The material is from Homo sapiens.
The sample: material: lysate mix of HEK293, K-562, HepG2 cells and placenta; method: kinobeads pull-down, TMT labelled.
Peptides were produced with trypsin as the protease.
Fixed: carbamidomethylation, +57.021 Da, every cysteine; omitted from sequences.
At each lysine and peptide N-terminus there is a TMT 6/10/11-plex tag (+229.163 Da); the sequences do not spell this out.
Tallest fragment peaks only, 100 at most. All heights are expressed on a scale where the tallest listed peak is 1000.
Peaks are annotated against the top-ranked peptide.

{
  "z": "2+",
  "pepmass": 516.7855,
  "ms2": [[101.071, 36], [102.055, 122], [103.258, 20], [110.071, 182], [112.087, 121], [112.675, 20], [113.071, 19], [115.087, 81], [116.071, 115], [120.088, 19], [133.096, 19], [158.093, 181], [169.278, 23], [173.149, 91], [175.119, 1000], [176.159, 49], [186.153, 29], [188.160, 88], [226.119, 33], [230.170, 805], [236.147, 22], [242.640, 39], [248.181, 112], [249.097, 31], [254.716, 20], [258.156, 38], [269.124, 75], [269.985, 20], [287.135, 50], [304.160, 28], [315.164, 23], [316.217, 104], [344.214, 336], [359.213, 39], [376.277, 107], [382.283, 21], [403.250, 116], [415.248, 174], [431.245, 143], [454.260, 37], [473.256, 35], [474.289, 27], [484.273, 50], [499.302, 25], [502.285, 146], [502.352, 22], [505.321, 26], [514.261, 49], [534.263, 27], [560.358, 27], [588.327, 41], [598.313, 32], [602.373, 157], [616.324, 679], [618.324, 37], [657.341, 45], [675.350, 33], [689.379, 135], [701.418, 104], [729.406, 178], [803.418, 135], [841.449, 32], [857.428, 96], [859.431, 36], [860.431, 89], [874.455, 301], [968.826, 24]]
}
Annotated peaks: {"175.119": "y1", "304.160": "y2", "618.324": "y5", "344.214": "b1", "415.248": "b2", "502.285": "b3", "616.324": "b4", "729.406": "b5", "158.093": "y1-NH3", "287.135": "y2-NH3", "514.261": "y4-NH3", "484.273": "b3-H2O", "598.313": "b4-H2O", "316.217": "a1", "474.289": "a3", "588.327": "a4", "701.418": "a5", "315.164": "SNL internal", "102.055": "imm E", "112.087": "imm R-NH3", "230.170": "tag ion"}
Leading candidate: NASNLER
Probability correct: 95%
Close rivals: none
Modifications: only the fixed ones
Precursor error: +0.2 ppm
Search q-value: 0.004
From protein: Leucine zipper protein 1 (LUZP1, Q86V48)
Residues the ladder does not order: none